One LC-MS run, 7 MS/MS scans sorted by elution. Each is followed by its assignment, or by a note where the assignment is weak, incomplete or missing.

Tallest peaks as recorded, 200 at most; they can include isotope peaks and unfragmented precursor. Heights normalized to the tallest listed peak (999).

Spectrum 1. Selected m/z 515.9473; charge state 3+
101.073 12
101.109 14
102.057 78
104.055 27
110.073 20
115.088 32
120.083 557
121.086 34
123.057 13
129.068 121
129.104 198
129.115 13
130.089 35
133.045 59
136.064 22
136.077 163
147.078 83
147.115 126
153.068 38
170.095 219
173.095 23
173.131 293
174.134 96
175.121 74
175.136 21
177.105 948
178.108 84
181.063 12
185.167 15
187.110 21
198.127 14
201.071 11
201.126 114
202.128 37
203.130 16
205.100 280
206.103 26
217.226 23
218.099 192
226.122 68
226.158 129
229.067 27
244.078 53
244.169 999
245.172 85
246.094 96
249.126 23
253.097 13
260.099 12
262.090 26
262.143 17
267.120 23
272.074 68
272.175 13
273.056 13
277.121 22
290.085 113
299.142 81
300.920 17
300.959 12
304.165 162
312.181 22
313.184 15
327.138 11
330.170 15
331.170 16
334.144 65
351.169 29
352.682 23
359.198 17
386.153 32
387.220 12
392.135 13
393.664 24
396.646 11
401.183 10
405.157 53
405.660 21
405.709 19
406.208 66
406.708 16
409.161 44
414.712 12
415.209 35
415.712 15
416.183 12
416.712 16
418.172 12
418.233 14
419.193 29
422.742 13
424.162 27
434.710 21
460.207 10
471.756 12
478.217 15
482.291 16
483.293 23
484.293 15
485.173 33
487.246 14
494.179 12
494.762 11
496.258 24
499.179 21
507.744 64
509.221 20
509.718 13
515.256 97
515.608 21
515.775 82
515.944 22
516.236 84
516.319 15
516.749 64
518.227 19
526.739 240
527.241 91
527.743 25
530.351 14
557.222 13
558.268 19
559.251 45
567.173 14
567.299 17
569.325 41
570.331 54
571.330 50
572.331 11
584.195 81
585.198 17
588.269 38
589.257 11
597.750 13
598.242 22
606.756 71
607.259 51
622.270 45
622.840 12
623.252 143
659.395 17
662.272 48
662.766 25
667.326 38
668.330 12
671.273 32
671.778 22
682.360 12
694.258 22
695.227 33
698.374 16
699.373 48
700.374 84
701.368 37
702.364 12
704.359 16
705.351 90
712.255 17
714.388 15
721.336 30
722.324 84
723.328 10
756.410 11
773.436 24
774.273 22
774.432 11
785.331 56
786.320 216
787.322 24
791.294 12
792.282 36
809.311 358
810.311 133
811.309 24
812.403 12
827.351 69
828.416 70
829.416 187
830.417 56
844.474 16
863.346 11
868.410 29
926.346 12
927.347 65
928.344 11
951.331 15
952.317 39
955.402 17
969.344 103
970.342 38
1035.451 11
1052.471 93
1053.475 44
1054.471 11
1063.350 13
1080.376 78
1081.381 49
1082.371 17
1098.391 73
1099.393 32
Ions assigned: 147.12 = y1+, 588.27 = b6+, 130.09 = y1-NH3+, 868.41 = b9-H2O+, 773.44 = y6+, 515.94 = parent+++ 13C, 434.71 = b9-H2O++, 515.61 = parent+++, 659.40 = y5+, 844.47 = y7+, 530.35 = y4+, 129.12 = imm R, 422.74 = y7++, 416.18 = b4+, 387.22 = y6++, 622.84 = y11++, 756.41 = y6-NH3+
Best candidate: GDKDTALANENIRK picked at isotope +1
Confidence in the match: 0.30

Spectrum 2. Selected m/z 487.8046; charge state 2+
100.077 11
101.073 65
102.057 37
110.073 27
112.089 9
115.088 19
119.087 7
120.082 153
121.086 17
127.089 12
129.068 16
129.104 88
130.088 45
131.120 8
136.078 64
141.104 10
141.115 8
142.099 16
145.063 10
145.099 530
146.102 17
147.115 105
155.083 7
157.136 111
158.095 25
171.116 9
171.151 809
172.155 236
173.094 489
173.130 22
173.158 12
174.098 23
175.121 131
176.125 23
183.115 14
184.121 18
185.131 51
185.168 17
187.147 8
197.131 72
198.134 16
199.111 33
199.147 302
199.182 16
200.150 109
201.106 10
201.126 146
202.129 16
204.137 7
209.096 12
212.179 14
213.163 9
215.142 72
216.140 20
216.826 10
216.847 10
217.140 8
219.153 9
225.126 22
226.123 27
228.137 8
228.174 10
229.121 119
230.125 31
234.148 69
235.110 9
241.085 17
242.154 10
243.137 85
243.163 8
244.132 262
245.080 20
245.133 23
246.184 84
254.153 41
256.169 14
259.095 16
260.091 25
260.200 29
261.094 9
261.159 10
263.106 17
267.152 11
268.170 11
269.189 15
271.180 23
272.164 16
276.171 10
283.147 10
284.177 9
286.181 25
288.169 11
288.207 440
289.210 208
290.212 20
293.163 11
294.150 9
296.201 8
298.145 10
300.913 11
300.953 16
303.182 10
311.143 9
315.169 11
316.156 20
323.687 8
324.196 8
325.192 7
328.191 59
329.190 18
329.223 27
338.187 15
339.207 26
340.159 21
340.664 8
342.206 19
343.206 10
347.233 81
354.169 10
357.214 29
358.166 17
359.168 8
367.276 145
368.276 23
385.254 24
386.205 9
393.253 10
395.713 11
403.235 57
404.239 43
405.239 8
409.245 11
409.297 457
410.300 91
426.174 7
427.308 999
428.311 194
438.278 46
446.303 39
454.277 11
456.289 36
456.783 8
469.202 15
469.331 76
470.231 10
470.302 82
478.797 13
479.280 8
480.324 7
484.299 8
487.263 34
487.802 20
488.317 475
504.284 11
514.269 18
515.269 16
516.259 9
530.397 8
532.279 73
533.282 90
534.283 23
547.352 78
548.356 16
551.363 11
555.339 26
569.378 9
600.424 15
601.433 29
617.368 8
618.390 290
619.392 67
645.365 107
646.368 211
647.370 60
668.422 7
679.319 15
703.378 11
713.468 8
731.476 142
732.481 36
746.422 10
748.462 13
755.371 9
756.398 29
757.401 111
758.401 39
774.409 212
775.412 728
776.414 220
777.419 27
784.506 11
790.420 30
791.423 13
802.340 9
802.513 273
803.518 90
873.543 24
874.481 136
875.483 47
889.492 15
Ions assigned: 145.10 = a2+, 173.09 = b2+, 618.39 = y6+, 802.51 = y8+, 244.13 = b3+, 731.48 = y7+, 147.12 = y1+, 803.52 = y8+ 13C, 129.10 = y1-H2O+, 347.23 = y3+, 547.35 = y5+, 234.15 = y2+, 619.39 = y6+ 13C, 130.09 = y1-NH3+, 254.15 = internal ATV-H2O, 446.30 = y4+, 732.48 = y7+ 13C, 357.21 = b4+, 226.12 = b3-H2O+, 329.22 = y3-H2O+, 339.21 = b4-H2O+, 286.18 = internal IAT, 245.13 = b3+ 13C, 174.10 = b2+ 13C, 216.14 = a3+, 487.80 = parent++, 146.10 = a2+ 13C, 272.16 = internal ATV, 548.36 = y5+ 13C, 256.17 = internal AAI, 478.80 = parent-H2O++, 784.51 = y8-H2O+, 268.17 = internal IAT-H2O, 713.47 = y7-H2O+, 155.08 = b2-H2O+
Best candidate: TAAIATVLSK
Confidence in the match: 0.99

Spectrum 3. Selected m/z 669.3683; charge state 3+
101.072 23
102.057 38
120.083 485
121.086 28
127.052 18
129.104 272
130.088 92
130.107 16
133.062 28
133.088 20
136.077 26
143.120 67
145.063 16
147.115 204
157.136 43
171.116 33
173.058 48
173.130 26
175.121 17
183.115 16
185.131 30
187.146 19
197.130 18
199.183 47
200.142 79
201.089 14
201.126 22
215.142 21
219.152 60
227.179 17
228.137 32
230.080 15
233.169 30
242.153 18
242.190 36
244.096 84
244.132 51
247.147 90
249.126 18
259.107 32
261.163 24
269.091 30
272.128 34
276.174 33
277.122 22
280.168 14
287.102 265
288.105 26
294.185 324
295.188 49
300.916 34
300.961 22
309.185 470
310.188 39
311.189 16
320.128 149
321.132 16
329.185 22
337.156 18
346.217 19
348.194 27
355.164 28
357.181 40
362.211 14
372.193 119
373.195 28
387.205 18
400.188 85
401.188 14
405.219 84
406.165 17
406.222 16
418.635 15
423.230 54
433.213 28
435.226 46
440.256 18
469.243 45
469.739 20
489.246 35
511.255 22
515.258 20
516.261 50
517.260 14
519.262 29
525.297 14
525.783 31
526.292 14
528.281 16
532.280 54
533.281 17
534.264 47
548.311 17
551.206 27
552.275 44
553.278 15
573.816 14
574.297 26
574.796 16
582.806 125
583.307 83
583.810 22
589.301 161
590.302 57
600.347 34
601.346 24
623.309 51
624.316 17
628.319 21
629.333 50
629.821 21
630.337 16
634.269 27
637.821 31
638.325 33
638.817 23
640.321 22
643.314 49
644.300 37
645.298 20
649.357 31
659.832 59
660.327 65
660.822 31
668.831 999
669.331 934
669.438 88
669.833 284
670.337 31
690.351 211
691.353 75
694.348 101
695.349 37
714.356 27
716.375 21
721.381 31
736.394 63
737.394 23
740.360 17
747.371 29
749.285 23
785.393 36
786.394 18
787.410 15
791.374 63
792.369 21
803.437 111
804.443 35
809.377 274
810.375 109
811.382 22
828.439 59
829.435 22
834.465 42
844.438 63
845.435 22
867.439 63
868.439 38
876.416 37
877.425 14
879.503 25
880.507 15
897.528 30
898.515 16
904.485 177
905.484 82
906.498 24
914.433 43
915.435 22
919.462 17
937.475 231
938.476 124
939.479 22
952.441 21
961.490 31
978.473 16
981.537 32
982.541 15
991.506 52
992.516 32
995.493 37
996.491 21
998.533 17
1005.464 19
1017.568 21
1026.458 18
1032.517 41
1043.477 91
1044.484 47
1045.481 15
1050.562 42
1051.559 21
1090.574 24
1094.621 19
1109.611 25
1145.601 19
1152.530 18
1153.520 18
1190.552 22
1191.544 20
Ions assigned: 129.10 = y1-H2O+, 147.12 = y1+, 589.30 = y11-H2O++, 130.09 = y1-NH3+, 867.44 = y8+, 736.39 = y7+, 435.23 = y4+, 868.44 = y8+ 13C, 995.49 = y9+, 242.19 = b2+, 489.25 = y9-H2O++, 600.35 = b6+, 649.36 = y6+, 897.53 = b9+, 348.19 = y3+, 879.50 = b9-H2O+, 1090.57 = y10-H2O+, 601.35 = b6+ 13C, 101.07 = imm Q, 737.39 = y7+ 13C, 996.49 = y9+ 13C, 440.26 = b9-H2O++, 548.31 = y5+, 130.11 = y1-H2O+ 13C, 978.47 = y9-NH3+, 880.51 = b9-H2O+ 13C
Best candidate: LKADATPLSIQMSTISNSK picked at isotope +1
Confidence in the match: 0.98

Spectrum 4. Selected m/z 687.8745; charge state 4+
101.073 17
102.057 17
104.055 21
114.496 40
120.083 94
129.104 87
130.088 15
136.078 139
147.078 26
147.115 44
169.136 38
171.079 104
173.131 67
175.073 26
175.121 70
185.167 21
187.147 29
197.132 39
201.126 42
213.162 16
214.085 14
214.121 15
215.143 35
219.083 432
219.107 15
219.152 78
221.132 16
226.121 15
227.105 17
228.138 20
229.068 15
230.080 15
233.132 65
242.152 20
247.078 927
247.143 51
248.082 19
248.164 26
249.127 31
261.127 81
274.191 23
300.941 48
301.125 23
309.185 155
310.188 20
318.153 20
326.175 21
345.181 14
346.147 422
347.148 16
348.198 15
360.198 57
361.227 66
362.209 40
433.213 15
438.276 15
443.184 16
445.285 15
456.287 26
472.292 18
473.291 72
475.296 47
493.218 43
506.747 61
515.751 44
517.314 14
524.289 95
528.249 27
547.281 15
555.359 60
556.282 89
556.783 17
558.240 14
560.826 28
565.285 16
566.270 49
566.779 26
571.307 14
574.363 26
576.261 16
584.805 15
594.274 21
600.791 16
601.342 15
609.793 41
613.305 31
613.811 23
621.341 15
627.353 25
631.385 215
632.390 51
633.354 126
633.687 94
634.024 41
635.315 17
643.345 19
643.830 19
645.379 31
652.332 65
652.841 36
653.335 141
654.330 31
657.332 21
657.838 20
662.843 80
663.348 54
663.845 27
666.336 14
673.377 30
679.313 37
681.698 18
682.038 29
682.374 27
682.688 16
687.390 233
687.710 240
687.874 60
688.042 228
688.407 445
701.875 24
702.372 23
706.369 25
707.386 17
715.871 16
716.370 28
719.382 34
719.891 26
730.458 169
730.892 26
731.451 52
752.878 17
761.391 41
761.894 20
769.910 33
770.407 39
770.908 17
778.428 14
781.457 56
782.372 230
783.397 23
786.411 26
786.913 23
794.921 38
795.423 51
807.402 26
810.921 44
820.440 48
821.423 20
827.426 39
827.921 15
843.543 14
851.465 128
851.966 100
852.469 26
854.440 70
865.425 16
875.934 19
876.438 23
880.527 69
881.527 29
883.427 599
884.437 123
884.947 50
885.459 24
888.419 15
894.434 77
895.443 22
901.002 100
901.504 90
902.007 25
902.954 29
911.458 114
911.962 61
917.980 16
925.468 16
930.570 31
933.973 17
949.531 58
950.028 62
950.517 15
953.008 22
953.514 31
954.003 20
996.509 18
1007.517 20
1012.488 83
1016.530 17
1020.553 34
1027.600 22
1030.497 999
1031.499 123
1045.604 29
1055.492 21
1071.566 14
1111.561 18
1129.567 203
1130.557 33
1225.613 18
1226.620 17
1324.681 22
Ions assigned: 556.28 = y9++, 662.84 = y11++, 175.12 = y1+, 880.53 = b8+, 555.36 = b5+, 781.46 = b7+, 663.35 = y11++ 13C, 201.13 = a2+, 761.39 = y13-NH3++, 827.43 = y14++, 770.41 = y13++ 13C, 719.38 = y12++, 769.91 = y13++, 613.31 = y10++, 654.33 = y11-NH3++, 645.38 = y5+, 881.53 = b8+ 13C, 663.85 = y11++ 13C2, 456.29 = b4+, 613.81 = y10++ 13C, 876.44 = y15-NH3++ 13C, 1324.68 = y11+, 761.89 = y13-NH3++ 13C, 875.93 = y15-NH3++, 1111.56 = y9+, 1225.61 = y10+, 102.06 = imm E, 101.07 = imm Q, 1226.62 = y10+ 13C, 933.97 = y16++, 556.78 = y9++ 13C, 770.91 = y13++ 13C2, 925.47 = y16-NH3++, 438.28 = b4-H2O+, 827.92 = y14++ 13C, 547.28 = y9-H2O++, 517.31 = y4+
Best candidate: LDKVVPEVVNDTIVNEEAHQTIQR picked at isotope +2
Confidence in the match: 0.80
Other candidates: LDKVVPEVVN(+0.98)DTIVNEEAHQTIQR picked at isotope +1 - 0.10

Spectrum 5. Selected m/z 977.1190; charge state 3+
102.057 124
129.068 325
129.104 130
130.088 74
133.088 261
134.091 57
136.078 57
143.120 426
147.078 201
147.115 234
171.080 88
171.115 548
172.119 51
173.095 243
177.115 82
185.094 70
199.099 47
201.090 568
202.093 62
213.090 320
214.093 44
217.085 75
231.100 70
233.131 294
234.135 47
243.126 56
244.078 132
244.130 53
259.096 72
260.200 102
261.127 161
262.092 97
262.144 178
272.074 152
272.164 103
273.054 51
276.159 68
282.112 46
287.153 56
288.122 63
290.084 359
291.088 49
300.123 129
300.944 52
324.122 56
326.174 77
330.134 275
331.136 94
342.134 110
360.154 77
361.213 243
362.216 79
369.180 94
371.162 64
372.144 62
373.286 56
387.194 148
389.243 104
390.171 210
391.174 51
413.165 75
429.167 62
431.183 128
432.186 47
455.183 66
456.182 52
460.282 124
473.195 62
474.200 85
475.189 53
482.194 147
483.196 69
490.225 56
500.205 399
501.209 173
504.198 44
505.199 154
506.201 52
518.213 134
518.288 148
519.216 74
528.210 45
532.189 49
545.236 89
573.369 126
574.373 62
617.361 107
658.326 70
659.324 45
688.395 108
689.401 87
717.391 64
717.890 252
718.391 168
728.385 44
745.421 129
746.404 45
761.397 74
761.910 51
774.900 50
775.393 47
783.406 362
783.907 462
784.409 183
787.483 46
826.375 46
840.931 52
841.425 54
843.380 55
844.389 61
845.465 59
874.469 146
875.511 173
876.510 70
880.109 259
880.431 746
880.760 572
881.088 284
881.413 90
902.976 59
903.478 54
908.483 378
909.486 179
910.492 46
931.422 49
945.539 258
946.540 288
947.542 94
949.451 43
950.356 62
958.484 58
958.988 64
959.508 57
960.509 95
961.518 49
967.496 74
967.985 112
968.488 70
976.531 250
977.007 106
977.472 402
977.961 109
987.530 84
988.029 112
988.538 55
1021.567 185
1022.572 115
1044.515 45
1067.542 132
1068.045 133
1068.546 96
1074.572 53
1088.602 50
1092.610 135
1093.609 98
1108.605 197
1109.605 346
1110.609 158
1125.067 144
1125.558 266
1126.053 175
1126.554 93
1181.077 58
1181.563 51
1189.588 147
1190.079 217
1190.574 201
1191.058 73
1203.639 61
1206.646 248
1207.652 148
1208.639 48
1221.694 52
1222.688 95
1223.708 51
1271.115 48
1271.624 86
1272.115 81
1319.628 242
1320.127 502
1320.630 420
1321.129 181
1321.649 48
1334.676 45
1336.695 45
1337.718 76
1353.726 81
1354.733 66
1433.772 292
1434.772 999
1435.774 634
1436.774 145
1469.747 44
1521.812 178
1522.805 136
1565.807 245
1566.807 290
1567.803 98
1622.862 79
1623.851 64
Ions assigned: 1320.13 = y23++ 13C, 1320.63 = y23++ 13C2, 290.08 = b2+, 1319.63 = y23++, 147.12 = y1+, 1321.13 = y23++ 13C3, 272.07 = b2-H2O+, 1189.59 = y21++, 1125.07 = y20++, 1068.05 = y19++ 13C, 1067.54 = y19++, 129.10 = y1-H2O+, 573.37 = y5+, 102.06 = a1+, 988.03 = y18++ 13C, 260.20 = y2+, 262.09 = a2+, 1068.55 = y19++ 13C2, 960.51 = y9+, 1271.62 = y22++ 13C, 987.53 = y18++, 1272.12 = y22++ 13C2, 130.09 = y1-NH3+, 574.37 = y5+ 13C, 1203.64 = y11+, 1181.08 = y21-NH3++, 136.08 = imm Y, 373.29 = y3+, 988.54 = y18++ 13C2, 1088.60 = y10+, 532.19 = b4-H2O+, 961.52 = y9+ 13C, 291.09 = b2+ 13C, 1271.12 = y22++, 1334.68 = y12+
Best candidate: EC(+57.02)PYEDC(+57.02)GLDILQMDKGSNEAEILK picked at isotope +2
Confidence in the match: 0.85

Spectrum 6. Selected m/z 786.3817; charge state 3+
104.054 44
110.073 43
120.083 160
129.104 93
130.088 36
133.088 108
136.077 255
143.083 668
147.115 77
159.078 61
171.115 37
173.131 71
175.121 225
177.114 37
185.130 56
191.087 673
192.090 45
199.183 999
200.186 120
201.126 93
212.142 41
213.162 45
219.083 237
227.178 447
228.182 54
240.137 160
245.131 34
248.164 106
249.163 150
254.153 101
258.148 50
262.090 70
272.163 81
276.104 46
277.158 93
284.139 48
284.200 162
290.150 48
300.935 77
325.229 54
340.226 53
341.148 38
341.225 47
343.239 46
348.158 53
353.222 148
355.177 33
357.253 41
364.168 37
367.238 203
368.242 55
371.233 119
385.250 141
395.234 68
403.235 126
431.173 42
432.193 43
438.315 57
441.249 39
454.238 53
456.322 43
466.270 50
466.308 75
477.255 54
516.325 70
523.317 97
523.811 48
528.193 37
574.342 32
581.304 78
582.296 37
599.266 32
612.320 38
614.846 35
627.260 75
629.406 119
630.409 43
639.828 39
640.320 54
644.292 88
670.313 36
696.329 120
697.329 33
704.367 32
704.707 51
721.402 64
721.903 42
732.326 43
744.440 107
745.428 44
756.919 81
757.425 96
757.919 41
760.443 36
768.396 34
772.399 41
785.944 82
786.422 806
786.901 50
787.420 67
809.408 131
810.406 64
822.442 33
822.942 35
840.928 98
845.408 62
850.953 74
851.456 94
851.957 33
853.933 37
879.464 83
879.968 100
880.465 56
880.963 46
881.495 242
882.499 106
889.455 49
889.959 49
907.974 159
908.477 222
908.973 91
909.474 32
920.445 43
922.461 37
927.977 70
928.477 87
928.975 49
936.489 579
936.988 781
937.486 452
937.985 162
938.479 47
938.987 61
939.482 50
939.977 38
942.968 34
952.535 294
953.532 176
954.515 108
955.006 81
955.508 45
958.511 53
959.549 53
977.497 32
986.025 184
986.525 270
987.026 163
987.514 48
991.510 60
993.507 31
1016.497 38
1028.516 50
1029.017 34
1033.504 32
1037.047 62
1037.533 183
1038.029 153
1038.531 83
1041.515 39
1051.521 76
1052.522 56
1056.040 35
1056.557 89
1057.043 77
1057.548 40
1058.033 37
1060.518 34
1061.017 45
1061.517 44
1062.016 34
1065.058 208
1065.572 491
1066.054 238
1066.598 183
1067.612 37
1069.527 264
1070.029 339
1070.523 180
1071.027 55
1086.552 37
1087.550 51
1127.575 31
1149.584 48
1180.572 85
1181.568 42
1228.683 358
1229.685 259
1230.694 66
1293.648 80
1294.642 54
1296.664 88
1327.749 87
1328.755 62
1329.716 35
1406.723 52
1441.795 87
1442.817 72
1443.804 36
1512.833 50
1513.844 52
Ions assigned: 191.09 = a2+, 1070.03 = y19++ 13C, 1069.53 = y19++, 136.08 = imm Y, 219.08 = b2+, 1037.53 = y19-CH4SO++, 1070.52 = y19++ 13C2, 120.08 = imm F, 1038.03 = y19-CH4SO++ 13C, 809.41 = y7+, 696.33 = y6+, 248.16 = y2+, 129.10 = y1-H2O+, 1180.57 = y10+, 1038.53 = y19-CH4SO++ 13C2, 1293.65 = y11+, 581.30 = y5+, 147.12 = y1+, 1051.52 = y9+, 395.23 = y3+, 810.41 = y7+ 13C, 1052.52 = y9+ 13C, 1071.03 = y19++ 13C3, 1294.64 = y11+ 13C, 1406.72 = y12+, 466.27 = y4+, 889.96 = y15++ 13C, 889.46 = y15++, 276.10 = b3+, 192.09 = a2+ 13C, 1061.02 = y19-H2O++ 13C, 104.05 = imm M, 1061.52 = y19-H2O++ 13C2, 920.45 = y8-NH3+, 110.07 = imm H, 1181.57 = y10+ 13C, 772.40 = y13++, 853.93 = y14++, 130.09 = y1-NH3+, 1060.52 = y19-H2O++, 1062.02 = y19-H2O++ 13C3, 697.33 = y6+ 13C, 1033.50 = y9-H2O+
Best candidate: SMGGM(+15.99)VAYHLLENQLDDAFTK picked at isotope +1
Confidence in the match: 0.99

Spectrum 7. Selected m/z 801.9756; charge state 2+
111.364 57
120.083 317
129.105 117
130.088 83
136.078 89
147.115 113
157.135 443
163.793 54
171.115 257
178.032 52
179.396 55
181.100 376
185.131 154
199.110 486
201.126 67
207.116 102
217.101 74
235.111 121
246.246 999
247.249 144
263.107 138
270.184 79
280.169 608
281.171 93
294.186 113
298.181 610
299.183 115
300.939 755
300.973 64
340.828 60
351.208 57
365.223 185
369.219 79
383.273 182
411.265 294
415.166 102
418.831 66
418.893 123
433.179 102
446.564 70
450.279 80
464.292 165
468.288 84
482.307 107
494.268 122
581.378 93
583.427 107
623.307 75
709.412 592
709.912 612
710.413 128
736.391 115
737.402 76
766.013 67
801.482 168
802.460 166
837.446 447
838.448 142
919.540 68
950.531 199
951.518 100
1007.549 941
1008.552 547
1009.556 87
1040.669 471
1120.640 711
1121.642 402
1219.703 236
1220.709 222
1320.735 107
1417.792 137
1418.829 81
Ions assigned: 1007.55 = y9+, 1120.64 = y10+, 709.91 = y13++ 13C, 298.18 = internal PTV, 280.17 = internal PTV-H2O, 709.41 = y13++, 1008.55 = y9+ 13C, 837.45 = y7+, 157.14 = a2+, 1121.64 = y10+ 13C, 120.08 = imm F, 411.27 = internal IPTV, 1219.70 = y11+, 1220.71 = y11+ 13C, 950.53 = y8+, 365.22 = y3+, 383.27 = internal VLGI, 464.29 = b5-H2O+, 185.13 = b2+, 838.45 = y7+ 13C, 1417.79 = y13+, 710.41 = y13++ 13C2, 494.27 = y4+, 129.11 = y1-H2O+, 736.39 = y6+, 299.18 = internal PTV 13C, 294.19 = y2+, 147.12 = y1+, 482.31 = b5+, 1320.74 = y12+, 281.17 = internal PTV-H2O 13C, 1009.56 = y9+ 13C2, 468.29 = internal PTVLG, 130.09 = y1-NH3+, 270.18 = internal VLG, 623.31 = y5+
Best candidate: AIPTVLGITLEEAFK picked at isotope +1
Confidence in the match: 0.99

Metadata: The sample: material: bacterial cells; medium: meat simulation medium; time: exponential growth phase. Protease used: trypsin. Acquisition: HCD on Q Exactive HF-X.